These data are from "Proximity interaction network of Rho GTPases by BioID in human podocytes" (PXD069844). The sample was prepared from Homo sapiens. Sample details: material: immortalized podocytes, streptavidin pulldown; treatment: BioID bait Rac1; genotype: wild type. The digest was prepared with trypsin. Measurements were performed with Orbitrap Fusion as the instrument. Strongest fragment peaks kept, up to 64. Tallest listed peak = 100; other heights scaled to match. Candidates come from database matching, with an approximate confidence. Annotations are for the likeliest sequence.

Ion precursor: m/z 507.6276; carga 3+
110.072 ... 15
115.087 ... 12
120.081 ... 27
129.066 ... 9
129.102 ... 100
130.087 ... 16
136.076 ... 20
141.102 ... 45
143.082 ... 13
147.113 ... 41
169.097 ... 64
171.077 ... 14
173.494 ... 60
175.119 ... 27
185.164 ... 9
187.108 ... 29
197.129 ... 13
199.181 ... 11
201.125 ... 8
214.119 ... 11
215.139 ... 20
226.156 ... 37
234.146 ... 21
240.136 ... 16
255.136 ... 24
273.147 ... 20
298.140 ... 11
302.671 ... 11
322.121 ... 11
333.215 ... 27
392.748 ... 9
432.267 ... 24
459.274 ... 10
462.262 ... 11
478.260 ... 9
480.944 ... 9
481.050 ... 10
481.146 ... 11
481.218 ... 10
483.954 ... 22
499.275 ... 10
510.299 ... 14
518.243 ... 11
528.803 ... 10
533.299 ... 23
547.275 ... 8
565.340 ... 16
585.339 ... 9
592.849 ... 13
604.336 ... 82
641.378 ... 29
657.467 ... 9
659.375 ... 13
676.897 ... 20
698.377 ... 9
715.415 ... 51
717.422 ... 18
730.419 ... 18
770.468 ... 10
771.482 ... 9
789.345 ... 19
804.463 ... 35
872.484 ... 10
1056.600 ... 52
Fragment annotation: 129.102 y1-H2O, 130.087 y1-NH3, 141.102 a2, 147.113 y1, 169.097 b2, 240.136 b3, 302.671 y5^2, 333.215 y2, 459.274 b9^2, 462.262 y3, 483.954 y13^3, 528.803 y9^2, 533.299 y4, 565.340 int(PKPEL), 592.849 y10^2, 604.336 y5, 641.378 y11^2, 676.897 y12^2, 717.422 y6, 804.463 b8, 1056.600 y9
Candidate peptides:
* APAPKPELIAAEK(cm)K: 75%
Neutral mass: 1519.861 Da